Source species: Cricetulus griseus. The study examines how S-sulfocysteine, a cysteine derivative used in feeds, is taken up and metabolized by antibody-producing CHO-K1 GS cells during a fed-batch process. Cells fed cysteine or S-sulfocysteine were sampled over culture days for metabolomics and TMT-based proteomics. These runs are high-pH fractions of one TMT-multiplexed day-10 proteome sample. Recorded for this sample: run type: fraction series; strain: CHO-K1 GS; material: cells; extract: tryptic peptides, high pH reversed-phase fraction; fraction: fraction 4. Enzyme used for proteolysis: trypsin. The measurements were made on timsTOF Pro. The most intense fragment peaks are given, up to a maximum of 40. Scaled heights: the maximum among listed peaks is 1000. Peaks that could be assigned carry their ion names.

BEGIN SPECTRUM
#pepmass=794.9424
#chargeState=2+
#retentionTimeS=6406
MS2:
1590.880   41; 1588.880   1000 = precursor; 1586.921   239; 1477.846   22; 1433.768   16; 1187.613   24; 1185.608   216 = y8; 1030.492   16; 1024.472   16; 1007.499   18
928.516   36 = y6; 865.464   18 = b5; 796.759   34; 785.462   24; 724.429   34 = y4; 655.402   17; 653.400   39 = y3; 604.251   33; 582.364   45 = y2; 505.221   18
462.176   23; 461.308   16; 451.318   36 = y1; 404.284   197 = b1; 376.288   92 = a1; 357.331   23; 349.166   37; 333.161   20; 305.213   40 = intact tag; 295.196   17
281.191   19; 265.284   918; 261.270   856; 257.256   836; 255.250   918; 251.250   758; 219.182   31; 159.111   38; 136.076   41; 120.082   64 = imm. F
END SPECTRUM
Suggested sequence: [TMTpro]-VPC[Carbamidomethyl]GFAAMK[TMTpro], 90%
Theoretical neutral mass: 1587.8762 Da
Mass error: -3.8 ppm
Intensity explained: 26%
Bonds covered: 6 of 8
From protein: alpha-1,2-Mannosidase (Edem3, A0A8C2LLA7)
Protein positions: 440-448
Organism: Cricetulus griseus
Precursor neutral mass: 1587.870 Da
Order taken from the database: P2-C3, G4-F5